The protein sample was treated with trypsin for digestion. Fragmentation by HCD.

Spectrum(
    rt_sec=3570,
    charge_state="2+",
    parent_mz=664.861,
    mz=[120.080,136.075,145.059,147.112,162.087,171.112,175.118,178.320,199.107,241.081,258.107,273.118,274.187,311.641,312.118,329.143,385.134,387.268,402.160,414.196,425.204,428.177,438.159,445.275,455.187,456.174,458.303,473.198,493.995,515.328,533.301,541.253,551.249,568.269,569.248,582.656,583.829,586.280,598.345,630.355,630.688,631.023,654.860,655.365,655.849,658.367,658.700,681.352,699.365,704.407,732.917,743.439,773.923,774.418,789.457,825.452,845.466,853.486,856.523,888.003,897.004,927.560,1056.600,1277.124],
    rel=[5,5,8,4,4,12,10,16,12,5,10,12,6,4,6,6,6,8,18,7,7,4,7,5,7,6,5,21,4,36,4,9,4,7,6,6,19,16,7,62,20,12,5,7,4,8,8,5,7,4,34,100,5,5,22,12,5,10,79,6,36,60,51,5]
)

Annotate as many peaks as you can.
* 175.118 = y1 +R
* 274.187 = y2 +V
* 387.268 = y3 +I
* 458.303 = y4 +A
* 515.328 = y5 +G
* 630.355 = y6 +D
* 743.439 = y7 +L
* 856.523 = y8 +L
* 927.560 = y9 +A
* 1056.600 = y10 +E
* 145.059 = b2 +SG
* 273.118 = b3 +Q
* 402.160 = b4 +E
* 473.198 = b5 +A
* 586.280 = b6 +L
* 699.365 = b7 +L
* 583.829 = y11-H2O++
* 385.134 = b4-NH3
* 455.187 = b5-H2O
* 456.174 = b5-NH3
* 568.269 = b6-H2O
* 681.352 = b7-H2O
* 655.849 = precursor-H2O++
* 258.107 = int. QE
* 329.143 = int. QEA

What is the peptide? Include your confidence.
  SGQEALLDGAIVR (99%)

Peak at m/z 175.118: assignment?
That peak, m/z 175.118, is y1: the last residue (R), charge 1+.

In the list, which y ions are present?
y1, y2, y3, y4, y5, y6, y7, y8, y9 and y10.

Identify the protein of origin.
FGENESH: predicted gene_11.244 protein (FGENESH: predicted gene_11.244, A0A0K3CMI3, Rhodotorula toruloides), residues 270 to 282; it is shared, with other genes numbering 3.